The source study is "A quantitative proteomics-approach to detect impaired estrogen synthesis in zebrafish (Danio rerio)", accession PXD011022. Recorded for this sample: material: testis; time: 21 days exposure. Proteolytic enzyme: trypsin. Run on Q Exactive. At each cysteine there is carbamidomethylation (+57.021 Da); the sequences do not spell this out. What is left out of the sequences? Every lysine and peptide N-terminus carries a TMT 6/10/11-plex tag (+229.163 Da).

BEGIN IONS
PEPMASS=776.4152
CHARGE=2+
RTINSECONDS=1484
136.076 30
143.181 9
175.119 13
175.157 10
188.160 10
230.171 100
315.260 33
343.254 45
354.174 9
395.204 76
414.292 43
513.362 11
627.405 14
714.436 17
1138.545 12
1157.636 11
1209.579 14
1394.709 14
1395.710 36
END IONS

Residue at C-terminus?
R, arginine.

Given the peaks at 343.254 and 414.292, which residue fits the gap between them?
The peaks are 71.038 apart, matching alanine (A) with residue mass 71.037.

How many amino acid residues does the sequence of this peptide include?
Length: 13 residues.

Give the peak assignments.
230.171 [cleaved tag]; 395.204 [y3+]; 343.254 [b1+]; 414.292 [b2+]; 315.260 [a1+]; 136.076 [immonium Y]; 714.436 [b5+]; 627.405 [b4+]; 1209.579 [y12+]; 175.119 [y1+]; 1138.545 [y11+]; 513.362 [b3+]; 1157.636 [b10+]

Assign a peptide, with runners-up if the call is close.
LAVNSVTAGDYGR
Reliability: 0.99

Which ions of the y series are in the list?
y1, y3, y11 and y12.

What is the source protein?
Translin (tsn, Q4V9N1), residues 154 to 166.